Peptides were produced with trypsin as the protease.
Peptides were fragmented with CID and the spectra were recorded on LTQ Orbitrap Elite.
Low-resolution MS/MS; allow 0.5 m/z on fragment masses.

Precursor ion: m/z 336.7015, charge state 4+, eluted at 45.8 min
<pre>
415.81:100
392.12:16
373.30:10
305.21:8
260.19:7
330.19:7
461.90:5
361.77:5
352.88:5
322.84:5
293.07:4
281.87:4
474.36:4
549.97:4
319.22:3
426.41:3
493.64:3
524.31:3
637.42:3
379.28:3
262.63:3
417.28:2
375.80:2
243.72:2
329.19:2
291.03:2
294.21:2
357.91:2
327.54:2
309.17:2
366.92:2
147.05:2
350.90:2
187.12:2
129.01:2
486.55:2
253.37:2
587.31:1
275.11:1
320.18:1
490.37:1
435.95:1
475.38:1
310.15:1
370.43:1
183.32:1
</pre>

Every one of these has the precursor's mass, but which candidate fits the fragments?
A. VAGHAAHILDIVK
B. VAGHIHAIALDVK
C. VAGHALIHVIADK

Option A: VAGHAAHILDIVK.

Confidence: 99%
Assigned peaks:
322.84: b7++
373.30: y10+++
379.28: b8++
392.12: y11+++
415.81: y12+++
474.36: y4
475.38: y4 M+1